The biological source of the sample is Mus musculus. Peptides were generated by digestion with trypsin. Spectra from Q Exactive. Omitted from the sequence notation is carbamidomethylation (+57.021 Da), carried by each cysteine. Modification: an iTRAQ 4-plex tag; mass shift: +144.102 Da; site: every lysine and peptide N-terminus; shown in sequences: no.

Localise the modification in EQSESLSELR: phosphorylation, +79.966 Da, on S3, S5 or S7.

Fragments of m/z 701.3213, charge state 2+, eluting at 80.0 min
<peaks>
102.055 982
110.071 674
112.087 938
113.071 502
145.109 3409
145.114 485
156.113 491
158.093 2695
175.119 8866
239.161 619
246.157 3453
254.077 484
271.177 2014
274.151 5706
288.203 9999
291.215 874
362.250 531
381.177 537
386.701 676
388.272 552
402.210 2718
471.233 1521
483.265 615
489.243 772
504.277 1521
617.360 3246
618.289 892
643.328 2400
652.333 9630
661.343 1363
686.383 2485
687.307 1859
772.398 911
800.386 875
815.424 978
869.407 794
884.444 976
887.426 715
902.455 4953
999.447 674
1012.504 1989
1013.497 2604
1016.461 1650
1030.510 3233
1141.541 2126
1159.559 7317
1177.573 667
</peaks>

The modified residue is S5: EQSES[Phospho]LSELR. On the basis of b3 at 489.243 and b4 at 618.289, the site that fits is S5, not S3. y4 at 504.277 and y5 at 617.360 can be matched with the modification on S5, but not with it on S7.

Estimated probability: 99%
Assigned peaks: y1 175.119, y2 288.203, y4 504.277, y5 617.360, b1 274.151, b2 402.210, b3 489.243, b4 618.289, y1-NH3 158.093, y2-NH3 271.177, y6-H3PO4 686.383, y7-H3PO4 815.424, y8-H3PO4 902.455, y9-H3PO4 1030.510, b3-H2O 471.233, b5-H3PO4 687.307, b6-H3PO4 800.386, b7-H3PO4 887.426, b8-H3PO4 1016.461, a1 246.157, precursor-H3PO4++ 652.333, immonium E 102.055, immonium R-NH3 112.087, tag ion 145.109